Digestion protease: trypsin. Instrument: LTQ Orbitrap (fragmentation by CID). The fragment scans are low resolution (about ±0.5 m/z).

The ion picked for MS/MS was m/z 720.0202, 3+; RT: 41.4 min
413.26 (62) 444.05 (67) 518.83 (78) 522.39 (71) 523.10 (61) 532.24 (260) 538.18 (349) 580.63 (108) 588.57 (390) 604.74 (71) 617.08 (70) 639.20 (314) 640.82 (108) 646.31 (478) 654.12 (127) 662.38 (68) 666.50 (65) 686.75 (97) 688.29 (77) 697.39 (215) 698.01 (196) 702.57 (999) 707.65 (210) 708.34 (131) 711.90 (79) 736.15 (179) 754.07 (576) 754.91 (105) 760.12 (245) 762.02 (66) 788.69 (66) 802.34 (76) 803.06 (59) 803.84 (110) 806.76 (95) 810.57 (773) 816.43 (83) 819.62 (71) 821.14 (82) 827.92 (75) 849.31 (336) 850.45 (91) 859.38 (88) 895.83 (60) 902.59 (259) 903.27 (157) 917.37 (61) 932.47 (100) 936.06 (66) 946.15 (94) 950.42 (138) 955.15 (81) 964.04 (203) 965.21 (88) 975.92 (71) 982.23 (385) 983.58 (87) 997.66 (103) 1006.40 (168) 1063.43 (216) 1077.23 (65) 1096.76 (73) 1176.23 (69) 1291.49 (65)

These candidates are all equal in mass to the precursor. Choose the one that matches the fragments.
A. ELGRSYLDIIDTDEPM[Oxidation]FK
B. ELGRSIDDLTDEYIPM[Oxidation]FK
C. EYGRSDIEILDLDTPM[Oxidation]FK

C (EYGRSDIEILDLDTPM[Oxidation]FK). Matches among the b and y ions: 7 for A, 8 for B and 20 for C.

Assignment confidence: secure
What each peak is: b9^2 532.24 | y4 538.18 | b10^2 588.57 | y10^2 604.74 | y5 639.20 | b11^2 646.31 | b12^2 702.57 | b6 708.34 | y6 754.07 | y6 13C 754.91 | b13^2 760.12 | b14^2 810.57 | b7 821.14 | y7-H2O 849.31 | y7-H2O 13C 850.45 | b15^2 859.38 | y15-H2O^2 895.83 | b8 950.42 | y8 982.23 | b17-H2O^2 997.66 | b9 1063.43 | b11 1291.49